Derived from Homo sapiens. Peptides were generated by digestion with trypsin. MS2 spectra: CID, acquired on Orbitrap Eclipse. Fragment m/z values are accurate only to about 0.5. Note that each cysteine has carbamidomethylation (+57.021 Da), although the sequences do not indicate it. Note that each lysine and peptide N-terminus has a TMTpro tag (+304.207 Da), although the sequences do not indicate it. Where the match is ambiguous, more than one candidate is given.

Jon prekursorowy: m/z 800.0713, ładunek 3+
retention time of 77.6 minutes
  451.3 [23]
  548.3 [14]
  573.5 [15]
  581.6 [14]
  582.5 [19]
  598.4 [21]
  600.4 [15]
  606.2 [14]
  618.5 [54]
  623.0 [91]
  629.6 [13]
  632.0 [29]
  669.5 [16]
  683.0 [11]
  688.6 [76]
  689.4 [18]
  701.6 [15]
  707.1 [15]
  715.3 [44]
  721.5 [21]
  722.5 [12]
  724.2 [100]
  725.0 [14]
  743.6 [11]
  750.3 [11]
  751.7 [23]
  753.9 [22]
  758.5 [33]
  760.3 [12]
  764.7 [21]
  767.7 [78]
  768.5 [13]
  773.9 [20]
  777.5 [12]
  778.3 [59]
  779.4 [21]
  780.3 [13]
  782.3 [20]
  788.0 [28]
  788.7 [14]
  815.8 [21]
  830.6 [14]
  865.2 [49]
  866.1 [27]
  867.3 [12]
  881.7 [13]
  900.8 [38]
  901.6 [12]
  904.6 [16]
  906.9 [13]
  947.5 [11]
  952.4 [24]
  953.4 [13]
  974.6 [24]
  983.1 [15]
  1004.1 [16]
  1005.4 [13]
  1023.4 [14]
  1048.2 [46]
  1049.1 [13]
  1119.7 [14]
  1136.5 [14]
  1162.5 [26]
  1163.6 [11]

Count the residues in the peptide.
20 residues long.

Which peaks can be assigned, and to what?
y5 606.2 | y6 721.5 | y7 778.3 | y8 865.2 | y9 952.4 | y10 1023.4 | y11 1136.5 | y12^2 618.5 | b5 904.6 | b10^2 688.6 | b11^2 724.2 | b12^2 767.7 | b17^2 983.1 | y7-18 760.3 | b12-18^2 758.5 | y6 M+1 722.5 | y7 M+1 779.4 | y8 M+1 866.1 | y9 M+1 953.4

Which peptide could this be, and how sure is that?
VSWNITGTVLASSGDDGCVR [99%]

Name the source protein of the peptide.
Nucleoporin SEH1 (SEH1L, Q96EE3), residues 284 to 303.